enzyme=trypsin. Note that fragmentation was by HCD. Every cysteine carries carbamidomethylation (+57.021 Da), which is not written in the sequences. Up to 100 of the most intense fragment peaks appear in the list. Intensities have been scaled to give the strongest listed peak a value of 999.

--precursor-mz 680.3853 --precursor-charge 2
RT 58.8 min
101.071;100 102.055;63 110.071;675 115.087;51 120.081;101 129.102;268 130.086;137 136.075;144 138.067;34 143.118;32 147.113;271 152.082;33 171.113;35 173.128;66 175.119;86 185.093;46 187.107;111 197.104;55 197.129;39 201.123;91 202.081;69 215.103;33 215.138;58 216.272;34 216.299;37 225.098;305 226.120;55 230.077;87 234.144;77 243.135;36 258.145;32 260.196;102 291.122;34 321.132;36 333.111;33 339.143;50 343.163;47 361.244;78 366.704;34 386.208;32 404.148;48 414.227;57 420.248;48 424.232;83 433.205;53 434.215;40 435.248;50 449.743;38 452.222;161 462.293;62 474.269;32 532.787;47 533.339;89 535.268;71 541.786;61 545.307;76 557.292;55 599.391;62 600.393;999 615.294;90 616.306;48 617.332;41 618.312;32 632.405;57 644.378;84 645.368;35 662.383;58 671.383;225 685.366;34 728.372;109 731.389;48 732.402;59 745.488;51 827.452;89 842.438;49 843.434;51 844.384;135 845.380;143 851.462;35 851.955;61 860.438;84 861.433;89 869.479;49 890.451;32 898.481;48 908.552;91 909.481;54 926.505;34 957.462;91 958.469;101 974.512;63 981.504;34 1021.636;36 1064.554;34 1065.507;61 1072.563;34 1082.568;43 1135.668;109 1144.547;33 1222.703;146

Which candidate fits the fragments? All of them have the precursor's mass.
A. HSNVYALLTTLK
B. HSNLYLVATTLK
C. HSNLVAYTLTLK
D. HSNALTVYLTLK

Answer: B

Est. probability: 99%
Ion assignments: 110.07 [imm(H)], 129.10 [y1-H2O], 130.09 [y1-NH3], 136.08 [imm(Y)], 143.12 [int VA-CO], 147.11 [y1], 171.11 [int VA], 197.10 [a2], 197.13 [int TL-H2O], 202.08 [int SN], 215.14 [int TL], 225.10 [b2], 260.20 [y2], 321.13 [b3-H2O], 339.14 [b3], 361.24 [y3], 414.23 [b7++], 424.23 [a4], 434.22 [b4-H2O], 449.74 [b8++], 452.22 [b4], 462.29 [y4], 533.34 [y5], 541.79 [b10-H2O++], 615.29 [b5], 632.41 [y6], 671.38 [p-H2O++], 728.37 [b6], 745.49 [y7], 827.45 [b7], 898.48 [b8], 908.55 [y8], 981.50 [b9-H2O], 1021.64 [y9], 1082.57 [b10-H2O], 1135.67 [y10], 1222.70 [y11]